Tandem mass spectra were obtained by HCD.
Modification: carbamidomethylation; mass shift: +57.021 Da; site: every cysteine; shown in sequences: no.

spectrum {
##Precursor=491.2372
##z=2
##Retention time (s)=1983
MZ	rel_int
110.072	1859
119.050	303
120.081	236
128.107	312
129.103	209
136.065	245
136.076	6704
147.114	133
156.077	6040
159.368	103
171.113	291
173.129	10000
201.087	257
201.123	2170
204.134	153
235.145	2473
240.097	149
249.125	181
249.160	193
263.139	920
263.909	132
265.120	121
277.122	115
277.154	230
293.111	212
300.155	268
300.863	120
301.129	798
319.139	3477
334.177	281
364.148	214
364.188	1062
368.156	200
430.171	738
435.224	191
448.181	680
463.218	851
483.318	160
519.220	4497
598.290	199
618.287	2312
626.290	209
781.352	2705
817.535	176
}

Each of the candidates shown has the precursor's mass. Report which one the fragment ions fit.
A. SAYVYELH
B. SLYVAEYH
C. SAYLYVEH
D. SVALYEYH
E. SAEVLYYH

Candidate B: SLYVAEYH. Counting the matched b and y ions gives 1 for A, 8 for B, 3 for C, 3 for D and 2 for E.

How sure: 99%
Marked peaks:
173.129 → a2
136.076 → imm. Y
156.077 → y1
519.220 → y4
319.139 → y2
781.352 → y6
235.145 → internal YV-28
618.287 → y5
201.123 → b2
110.072 → imm. H
364.188 → b3
263.139 → internal YV
463.218 → internal YVAE
301.129 → y2-18
430.171 → y3-18
448.181 → y3
171.113 → internal VA
334.177 → internal YVA
300.155 → internal VAE
201.087 → internal AE
277.154 → internal LY
364.148 → internal AEY
293.111 → internal EY
249.160 → internal LY-28
265.120 → internal EY-28